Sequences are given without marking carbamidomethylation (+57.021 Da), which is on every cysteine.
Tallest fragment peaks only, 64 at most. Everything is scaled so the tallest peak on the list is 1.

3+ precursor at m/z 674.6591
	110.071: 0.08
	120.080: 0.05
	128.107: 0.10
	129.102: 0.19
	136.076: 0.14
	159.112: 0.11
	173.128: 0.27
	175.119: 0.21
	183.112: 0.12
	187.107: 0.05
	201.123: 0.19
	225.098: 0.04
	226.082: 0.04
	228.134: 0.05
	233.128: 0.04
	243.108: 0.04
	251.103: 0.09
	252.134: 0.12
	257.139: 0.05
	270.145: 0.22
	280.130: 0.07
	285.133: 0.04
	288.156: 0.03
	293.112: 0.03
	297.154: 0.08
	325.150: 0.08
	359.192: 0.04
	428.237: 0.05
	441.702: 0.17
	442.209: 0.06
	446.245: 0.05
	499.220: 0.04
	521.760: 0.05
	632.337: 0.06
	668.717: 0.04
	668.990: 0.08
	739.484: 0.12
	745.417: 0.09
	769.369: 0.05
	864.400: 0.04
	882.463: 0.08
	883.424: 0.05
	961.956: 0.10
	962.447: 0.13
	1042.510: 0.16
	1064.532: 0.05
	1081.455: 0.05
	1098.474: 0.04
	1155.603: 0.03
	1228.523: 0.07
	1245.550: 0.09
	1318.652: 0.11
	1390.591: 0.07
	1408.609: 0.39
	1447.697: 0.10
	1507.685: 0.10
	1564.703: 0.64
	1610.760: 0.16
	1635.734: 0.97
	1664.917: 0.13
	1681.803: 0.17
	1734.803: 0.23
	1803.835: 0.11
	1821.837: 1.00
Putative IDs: {"VTSVAGVYFTDTYGDRDR": 0.99}
Elemental formula: C88H132N24O31
Error: +3.2 ppm
Matched intensity: 68%
Precursor neutral mass: 2020.955 Da
Assigned peaks:
m/z 1821.837: y16
m/z 1635.734: y14
m/z 1564.703: y13
m/z 1408.609: y11
m/z 173.128: a2
m/z 1734.803: y15
m/z 270.145: b3-18
m/z 175.119: y1
m/z 201.123: b2
m/z 441.702: y7^2+
m/z 136.076: Y immonium
m/z 183.112: b2-18
m/z 1803.835: y16-18
m/z 159.112: internal SV-28
m/z 1507.685: y12
m/z 961.956: y17^2+
m/z 1245.550: y10
m/z 668.990: precursor-17^3+
m/z 1390.591: y11-18
m/z 1228.523: y10-17
m/z 446.245: y3
m/z 428.237: y3-18
m/z 187.107: internal SV
m/z 120.080: F immonium
m/z 1081.455: y9-17
m/z 228.134: internal VAG
m/z 1098.474: y9
m/z 864.400: y7-18
m/z 359.192: internal TSVA
m/z 499.220: y8^2+
m/z 288.156: b3

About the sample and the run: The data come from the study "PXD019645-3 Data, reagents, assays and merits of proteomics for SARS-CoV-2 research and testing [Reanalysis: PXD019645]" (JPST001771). The protein sample was treated with trypsin for digestion. Analysis was carried out on Orbitrap Fusion Lumos.